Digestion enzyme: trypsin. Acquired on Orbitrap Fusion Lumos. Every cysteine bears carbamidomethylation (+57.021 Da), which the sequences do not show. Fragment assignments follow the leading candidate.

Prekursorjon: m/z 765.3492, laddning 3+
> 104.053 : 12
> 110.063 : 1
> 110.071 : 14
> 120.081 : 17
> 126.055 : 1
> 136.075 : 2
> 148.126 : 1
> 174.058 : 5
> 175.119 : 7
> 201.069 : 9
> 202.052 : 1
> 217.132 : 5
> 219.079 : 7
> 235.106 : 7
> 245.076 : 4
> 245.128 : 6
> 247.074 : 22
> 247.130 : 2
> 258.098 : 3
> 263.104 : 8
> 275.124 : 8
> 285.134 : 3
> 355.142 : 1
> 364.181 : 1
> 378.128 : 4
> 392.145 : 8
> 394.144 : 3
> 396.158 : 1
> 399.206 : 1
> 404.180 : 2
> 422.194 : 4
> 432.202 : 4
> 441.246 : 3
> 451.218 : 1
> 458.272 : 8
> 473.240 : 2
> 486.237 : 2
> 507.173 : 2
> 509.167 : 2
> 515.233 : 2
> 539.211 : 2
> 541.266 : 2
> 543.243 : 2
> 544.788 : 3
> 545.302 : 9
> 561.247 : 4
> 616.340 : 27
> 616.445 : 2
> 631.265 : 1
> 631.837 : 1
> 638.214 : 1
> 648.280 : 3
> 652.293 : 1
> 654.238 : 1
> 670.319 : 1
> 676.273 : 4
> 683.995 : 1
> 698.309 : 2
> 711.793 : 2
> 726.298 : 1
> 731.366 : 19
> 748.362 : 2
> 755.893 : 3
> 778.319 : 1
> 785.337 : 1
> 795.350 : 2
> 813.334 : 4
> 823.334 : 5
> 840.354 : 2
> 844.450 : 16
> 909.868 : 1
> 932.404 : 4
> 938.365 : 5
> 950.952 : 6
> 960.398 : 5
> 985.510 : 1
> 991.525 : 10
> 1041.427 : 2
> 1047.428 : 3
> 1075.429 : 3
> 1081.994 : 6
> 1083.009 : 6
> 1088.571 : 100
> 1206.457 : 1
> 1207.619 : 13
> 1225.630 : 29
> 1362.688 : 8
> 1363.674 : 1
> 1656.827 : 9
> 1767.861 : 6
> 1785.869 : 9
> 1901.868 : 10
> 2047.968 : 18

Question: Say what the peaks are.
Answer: 104.053 immonium M, 110.071 immonium H, 120.081 immonium F, 175.119 y1, 217.132 int PF-CO, 219.079 a2, 235.106 int DF-CO, 245.076 int DE, 245.128 int PF, 247.074 b2, 247.130 int HH-CO, 263.104 int DF, 275.124 int HH, 285.134 int FH, 378.128 int DFD, 392.145 int FDE, 394.144 b3, 422.194 int FHH, 432.202 int FFH, 441.246 y4-NH3, 458.272 y4, 473.240 int PFLD, 507.173 int DFDE, 509.167 b4, 539.211 int FDEF, 544.788 y10++, 545.302 y5, 561.247 int EFFH, 616.340 y6, 638.214 b5, 731.366 y7, 844.450 y8, 950.952 y16++, 991.525 y9, 1081.994 y18++, 1088.571 y10, 1206.457 b9, 1207.619 y11-H2O, 1225.630 y11, 1362.688 y12, 1656.827 y14, 1767.861 y15-H2O, 1785.869 y15, 2047.968 y17

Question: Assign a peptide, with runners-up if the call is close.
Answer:
* MDFDEFFHHPFLDASPSVR, probability 0.99

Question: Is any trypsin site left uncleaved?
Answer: Zero missed sites.

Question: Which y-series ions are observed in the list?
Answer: y1, y4, y5, y6, y7, y8, y9, y10, y11, y12, y14, y15, y16, y17 and y18.

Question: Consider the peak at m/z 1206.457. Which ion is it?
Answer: The ion b9 gives the peak at m/z 1206.457; it corresponds to the first 9 residues (MDFDEFFHH), charge 1+.

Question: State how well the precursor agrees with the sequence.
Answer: The computed m/z is 765.3494; the error is therefore -0.2 ppm.